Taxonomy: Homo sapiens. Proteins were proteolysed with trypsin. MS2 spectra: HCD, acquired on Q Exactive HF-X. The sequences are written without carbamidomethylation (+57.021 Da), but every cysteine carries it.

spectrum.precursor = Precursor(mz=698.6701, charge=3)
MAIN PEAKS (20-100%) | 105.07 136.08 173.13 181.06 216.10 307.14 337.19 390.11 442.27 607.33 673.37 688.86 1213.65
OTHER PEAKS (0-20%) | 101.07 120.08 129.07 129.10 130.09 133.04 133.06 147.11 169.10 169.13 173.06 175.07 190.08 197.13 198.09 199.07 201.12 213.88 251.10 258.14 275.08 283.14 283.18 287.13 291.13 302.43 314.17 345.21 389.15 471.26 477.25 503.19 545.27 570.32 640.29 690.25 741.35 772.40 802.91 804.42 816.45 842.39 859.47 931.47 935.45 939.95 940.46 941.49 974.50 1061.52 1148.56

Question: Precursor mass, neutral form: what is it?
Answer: It comes to 2092.988 Da, via (m/z − 1.00728) × 3.

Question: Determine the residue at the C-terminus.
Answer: It is lysine (K).

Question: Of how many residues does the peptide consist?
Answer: Number of residues: 18.

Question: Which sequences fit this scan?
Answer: SQNCDIYPGKDFVQPPTK
Posterior probability: 99%

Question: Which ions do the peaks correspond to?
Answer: [(101.07, "Imm-Q"), (120.08, "Imm-F"), (129.10, "y1-H2O"), (130.09, "y1-NH3"), (133.04, "Imm-C(cam)"), (136.08, "Imm-Y"), (147.11, "y1"), (198.09, "b2-H2O"), (199.07, "b2-NH3"), (216.10, "b2"), (283.18, "internal PGK"), (345.21, "y3"), (389.15, "internal CDI"), (390.11, "internal NCD"), (442.27, "y4"), (503.19, "internal NCDI"), (545.27, "internal PGKDF"), (570.32, "y5"), (607.33, "y11²⁺"), (688.86, "y12²⁺"), (802.91, "y14²⁺"), (816.45, "y7"), (939.95, "y16²⁺"), (940.46, "y16²⁺+i"), (1213.65, "y11")]

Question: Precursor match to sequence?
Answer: Computed m/z 698.6702, giving -0.2 ppm error.

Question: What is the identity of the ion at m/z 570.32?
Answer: m/z 570.32 is due to y5, that is, the last 5 residues (QPPTK), charge 1+.